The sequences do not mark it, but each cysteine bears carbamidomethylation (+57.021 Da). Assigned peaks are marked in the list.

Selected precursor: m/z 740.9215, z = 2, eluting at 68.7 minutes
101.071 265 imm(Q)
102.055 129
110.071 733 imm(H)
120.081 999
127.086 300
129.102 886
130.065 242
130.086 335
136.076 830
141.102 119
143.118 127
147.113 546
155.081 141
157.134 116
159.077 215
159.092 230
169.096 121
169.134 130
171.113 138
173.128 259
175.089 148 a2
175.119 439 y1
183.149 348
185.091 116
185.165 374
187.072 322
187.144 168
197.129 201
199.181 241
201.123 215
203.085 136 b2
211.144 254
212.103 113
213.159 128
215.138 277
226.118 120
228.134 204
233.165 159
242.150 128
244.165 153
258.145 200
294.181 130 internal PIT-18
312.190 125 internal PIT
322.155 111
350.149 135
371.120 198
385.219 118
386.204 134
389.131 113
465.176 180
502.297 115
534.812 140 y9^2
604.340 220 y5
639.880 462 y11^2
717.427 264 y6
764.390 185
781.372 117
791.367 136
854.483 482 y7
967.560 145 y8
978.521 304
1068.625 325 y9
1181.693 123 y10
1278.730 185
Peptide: AMPITLHLLQSTR (0.99)
Calculated monoisotopic mass: 1479.8232 Da
Explained intensity: 26%
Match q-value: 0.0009
Source protein: Transcription elongation factor A protein 2 (TCEA2, Q15560)
Protein positions: 36-48
Observed mass: 1479.828 Da
Order taken from the database: A1-M2, L9-T12

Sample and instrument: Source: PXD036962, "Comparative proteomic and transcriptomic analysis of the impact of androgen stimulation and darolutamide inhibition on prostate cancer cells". This one is from Homo sapiens. The sample: strain: VCaP; material: prostate cancer cell line. Enzyme used for proteolysis: trypsin. Data were collected with HCD fragmentation on Q Exactive Plus.